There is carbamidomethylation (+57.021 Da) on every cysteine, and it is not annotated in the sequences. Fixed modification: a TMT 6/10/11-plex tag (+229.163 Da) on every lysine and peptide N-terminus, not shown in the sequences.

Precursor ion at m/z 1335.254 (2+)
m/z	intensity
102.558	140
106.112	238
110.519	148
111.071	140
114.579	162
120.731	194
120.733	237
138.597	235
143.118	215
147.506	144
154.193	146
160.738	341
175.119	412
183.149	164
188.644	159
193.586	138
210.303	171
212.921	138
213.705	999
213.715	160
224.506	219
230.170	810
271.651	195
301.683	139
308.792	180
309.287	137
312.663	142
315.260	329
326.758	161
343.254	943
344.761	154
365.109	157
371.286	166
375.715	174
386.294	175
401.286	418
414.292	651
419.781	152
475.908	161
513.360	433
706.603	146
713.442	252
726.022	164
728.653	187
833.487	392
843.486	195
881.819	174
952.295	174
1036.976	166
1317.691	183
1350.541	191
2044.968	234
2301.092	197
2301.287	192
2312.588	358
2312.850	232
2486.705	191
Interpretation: LAVAEELNIPILSEDGLFDLIR 0.90
Modifications: only the fixed ones | Monoisotopic mass: 2668.4890 Da | Backbone bonds with an ion: 7 of 21 | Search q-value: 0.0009 | Source protein: Replication factor C subunit 1 (Gnf1, P35600) | Position in protein: 289-310 | Residues the ladder does not order: A4-E5, E6-D15, G16-D19
Fragment ions:
343.25: b1
230.17: whole tag
414.29: b2
513.36: b3
401.29: y3
175.12: y1
833.49: y7
315.26: a1
713.44: b5
386.29: a2

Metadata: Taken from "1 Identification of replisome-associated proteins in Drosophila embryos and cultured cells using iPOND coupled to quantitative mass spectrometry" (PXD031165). Species: Drosophila melanogaster. Enzyme used for proteolysis: trypsin. Precursor fragmentation: HCD.